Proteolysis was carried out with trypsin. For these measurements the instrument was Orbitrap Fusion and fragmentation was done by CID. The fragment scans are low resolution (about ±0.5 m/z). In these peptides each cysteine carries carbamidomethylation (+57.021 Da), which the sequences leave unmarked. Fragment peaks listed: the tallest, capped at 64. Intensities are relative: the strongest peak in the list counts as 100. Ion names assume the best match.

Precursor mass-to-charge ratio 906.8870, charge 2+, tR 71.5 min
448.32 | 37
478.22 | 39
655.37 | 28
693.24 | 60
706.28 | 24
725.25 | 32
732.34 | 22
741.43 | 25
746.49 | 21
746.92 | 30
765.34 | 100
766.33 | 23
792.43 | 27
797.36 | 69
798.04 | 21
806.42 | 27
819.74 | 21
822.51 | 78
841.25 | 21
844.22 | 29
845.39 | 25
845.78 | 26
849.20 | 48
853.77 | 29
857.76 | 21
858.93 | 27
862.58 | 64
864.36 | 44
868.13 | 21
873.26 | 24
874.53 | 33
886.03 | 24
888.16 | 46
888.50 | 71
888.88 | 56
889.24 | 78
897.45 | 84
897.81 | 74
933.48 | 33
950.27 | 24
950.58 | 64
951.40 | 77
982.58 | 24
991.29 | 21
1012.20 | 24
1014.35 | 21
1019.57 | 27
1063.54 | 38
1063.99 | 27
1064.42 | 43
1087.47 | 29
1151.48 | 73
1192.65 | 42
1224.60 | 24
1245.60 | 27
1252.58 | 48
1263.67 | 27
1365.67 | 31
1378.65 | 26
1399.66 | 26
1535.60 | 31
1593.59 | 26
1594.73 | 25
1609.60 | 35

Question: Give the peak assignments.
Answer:
765.34 y7
864.36 y8 +V
951.40 y9 +S
1064.42 y10 +L
1151.48 y11 +S
1252.58 y12 +T
1365.67 y13 +L
1609.60 b15
1087.47 b11-H2O
897.81 prec-H2O++
766.33 y7 13C

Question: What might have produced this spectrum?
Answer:
  DCGDLTSLSVGDTCQGK (0.99)

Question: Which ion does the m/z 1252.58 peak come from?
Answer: At m/z 1252.58: y12, corresponding to the last 12 residues (TSLSVGDTCQGK), charge 1+.

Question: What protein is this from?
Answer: Uncharacterized protein (AB1Y20_014752, A0AB34IE93), residues 17 to 33.

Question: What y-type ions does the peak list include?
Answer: y7, y8, y9, y10, y11, y12 and y13.

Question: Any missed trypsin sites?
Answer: None were missed.